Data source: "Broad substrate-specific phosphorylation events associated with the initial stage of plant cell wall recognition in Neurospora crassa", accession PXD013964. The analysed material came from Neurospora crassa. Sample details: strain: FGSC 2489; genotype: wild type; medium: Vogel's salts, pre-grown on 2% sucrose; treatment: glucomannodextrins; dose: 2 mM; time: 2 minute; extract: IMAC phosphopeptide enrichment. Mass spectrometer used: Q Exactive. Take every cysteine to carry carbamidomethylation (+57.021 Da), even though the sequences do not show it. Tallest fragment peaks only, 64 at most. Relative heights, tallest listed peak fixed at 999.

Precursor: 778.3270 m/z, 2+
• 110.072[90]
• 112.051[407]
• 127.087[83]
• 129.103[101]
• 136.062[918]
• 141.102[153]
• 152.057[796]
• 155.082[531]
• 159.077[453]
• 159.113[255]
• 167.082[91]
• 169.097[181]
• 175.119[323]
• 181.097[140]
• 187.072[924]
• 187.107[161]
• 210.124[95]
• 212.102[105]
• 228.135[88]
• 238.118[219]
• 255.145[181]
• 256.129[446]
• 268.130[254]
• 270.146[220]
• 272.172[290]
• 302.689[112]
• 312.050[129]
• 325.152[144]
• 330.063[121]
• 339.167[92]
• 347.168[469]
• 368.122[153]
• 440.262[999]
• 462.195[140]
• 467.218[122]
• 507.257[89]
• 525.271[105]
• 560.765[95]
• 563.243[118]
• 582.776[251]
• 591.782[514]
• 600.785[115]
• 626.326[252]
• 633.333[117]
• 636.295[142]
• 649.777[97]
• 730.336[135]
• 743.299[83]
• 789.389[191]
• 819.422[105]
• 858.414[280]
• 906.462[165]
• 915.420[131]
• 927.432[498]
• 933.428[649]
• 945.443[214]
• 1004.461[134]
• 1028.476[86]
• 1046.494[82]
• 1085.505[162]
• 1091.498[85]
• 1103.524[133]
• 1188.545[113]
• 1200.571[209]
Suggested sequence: DAAPGTSS(ph)YGEPAPR (85%); else DAAPGTS(ph)SYGEPAPR (10%)
Positional isomers that this scan does not fully resolve.
PTMs: phosphorylation on S8 | Calculated mass: 1554.6352 Da | Precursor mass error: +2.7 ppm | Cleavages seen: 7 of 14 | Observed mass: 1554.639 Da
Annotation (first sequence):
a2+ 159.077
y1+ 175.119
b2+ 187.072
internal-PGT-H2O 238.118
y2-NH3+ 255.145
internal-PGT 256.129
y2+ 272.172
y4+ 440.262
y12-H3PO4++ 600.785
y6+ 626.326
y12++ 649.777
y7+ 789.389
y8-H3PO4+ 858.414
y9-H3PO4+ 945.443
y10-H3PO4+ 1046.494
y12-H3PO4+ 1200.571